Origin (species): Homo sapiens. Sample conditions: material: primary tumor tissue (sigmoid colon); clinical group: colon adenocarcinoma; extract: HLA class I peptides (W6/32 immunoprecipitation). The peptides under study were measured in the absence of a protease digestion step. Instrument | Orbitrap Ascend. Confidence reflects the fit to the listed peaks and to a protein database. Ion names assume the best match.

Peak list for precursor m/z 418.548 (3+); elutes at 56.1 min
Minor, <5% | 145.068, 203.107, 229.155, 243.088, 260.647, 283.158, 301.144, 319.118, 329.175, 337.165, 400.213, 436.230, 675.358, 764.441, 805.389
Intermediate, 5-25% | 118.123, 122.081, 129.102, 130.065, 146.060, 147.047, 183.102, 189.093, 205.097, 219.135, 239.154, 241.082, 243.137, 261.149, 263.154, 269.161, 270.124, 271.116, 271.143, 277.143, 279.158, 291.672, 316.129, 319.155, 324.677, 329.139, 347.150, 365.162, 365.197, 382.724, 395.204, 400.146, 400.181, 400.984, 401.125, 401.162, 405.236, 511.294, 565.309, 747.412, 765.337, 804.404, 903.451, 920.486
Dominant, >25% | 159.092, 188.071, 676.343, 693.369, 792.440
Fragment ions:
imm W 159.092
y1 205.097
b5++ 283.158
y2-H2O 316.129
b3 395.204
int. HGIQ 436.230
b5 565.309
b6-H2O 675.358
b6-NH3 676.343
b6 693.369
a7 764.441
b7 792.440
Proposed peptide: KEHGIQVQEW
Assignment confidence: 0.99
Other candidates: none
Molecular formula: C56H84N16O17 | Backbone bonds with an ion: 5 of 9 | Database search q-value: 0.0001 | Source protein: Cell cycle checkpoint protein RAD17 (RAD17, O75943) | Residues: 152-161 | Observed mass: 1252.622 Da